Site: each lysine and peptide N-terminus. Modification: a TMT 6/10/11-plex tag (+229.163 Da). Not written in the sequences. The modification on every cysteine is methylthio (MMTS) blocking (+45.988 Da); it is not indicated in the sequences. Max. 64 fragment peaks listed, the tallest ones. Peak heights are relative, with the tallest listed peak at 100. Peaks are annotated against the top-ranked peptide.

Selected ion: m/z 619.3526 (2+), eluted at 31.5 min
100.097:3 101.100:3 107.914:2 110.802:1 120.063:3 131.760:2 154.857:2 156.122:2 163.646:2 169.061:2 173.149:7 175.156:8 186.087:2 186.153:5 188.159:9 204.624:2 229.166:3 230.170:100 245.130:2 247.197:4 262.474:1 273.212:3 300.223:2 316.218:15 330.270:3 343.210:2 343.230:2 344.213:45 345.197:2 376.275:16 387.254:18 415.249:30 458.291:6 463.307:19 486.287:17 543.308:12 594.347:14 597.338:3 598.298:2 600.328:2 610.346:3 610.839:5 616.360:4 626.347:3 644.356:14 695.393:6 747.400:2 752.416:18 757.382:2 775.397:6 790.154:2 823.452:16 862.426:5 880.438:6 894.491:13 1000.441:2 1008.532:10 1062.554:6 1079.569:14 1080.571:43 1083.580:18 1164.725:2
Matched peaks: [(376.275, "y1"), (463.307, "y2"), (594.347, "y3"), (695.393, "y4"), (752.416, "y5"), (823.452, "y6"), (894.491, "y7"), (344.213, "b1"), (415.249, "b2"), (486.287, "b3"), (543.308, "b4"), (644.356, "b5"), (775.397, "b6"), (862.426, "b7"), (626.347, "b5-H2O"), (757.382, "b6-H2O"), (316.218, "a1"), (387.254, "a2"), (458.291, "a3"), (616.360, "a5"), (747.400, "a6"), (610.346, "precursor-H2O^2"), (610.839, "precursor-NH3^2"), (230.170, "tag ion")]
Possible sequences:
#1 NAAGTMSK: almost certain
Chemical formula: C46[13C]8H94N12[15N]2O16S; Precursor error: +0.4 ppm; Backbone bonds with an ion: 7 of 7

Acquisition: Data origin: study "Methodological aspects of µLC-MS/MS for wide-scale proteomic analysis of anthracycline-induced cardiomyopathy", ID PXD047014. In terms of species, the sample is from Oryctolagus cuniculus. The proteins had been digested by trypsin. MS2 spectra: HCD, acquired on Q Exactive.